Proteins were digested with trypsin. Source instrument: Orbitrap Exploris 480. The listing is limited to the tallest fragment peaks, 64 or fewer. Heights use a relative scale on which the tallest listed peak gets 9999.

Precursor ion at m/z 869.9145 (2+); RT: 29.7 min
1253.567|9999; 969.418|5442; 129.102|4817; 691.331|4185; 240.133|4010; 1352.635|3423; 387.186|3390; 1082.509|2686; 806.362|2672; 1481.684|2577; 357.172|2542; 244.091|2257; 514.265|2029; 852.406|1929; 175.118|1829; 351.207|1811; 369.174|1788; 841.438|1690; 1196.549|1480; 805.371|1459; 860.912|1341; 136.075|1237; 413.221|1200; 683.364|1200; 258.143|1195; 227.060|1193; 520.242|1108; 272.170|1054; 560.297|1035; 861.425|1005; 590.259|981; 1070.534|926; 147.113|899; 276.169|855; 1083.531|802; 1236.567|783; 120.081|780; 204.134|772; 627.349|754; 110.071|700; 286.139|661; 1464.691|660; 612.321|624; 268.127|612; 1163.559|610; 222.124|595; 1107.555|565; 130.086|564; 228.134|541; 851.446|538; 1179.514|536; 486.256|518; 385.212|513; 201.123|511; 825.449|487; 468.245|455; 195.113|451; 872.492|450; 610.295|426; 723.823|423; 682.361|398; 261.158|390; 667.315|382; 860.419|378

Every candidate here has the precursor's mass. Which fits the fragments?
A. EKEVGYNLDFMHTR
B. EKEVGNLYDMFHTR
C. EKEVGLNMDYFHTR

It is B, EKEVGNLYDMFHTR. Tally of matched b and y ions: 12 for A, 16 for B and 13 for C.

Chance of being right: 0.99
Assignments:
* 175.118 = y(1)
* 276.169 = y(2)
* 413.221 = y(3)
* 560.297 = y(4)
* 691.331 = y(5)
* 806.362 = y(6)
* 969.418 = y(7)
* 1082.509 = y(8)
* 1196.549 = y(9)
* 1253.567 = y(10)
* 1352.635 = y(11)
* 1481.684 = y(12)
* 258.143 = b(2)
* 387.186 = b(3)
* 486.256 = b(4)
* 1179.514 = b(10)
* 590.259 = y(9)-NH3++
* 1236.567 = y(10)-NH3
* 240.133 = b(2)-H2O
* 369.174 = b(3)-H2O
* 468.245 = b(4)-H2O
* 723.823 = b(12)-NH3++
* 860.912 = precursor-H2O++
* 228.134 = int(NL)
* 268.127 = int(EVG-H2O)
* 286.139 = int(EVG)
* 110.071 = immonium H
* 120.081 = immonium F
* 136.075 = immonium Y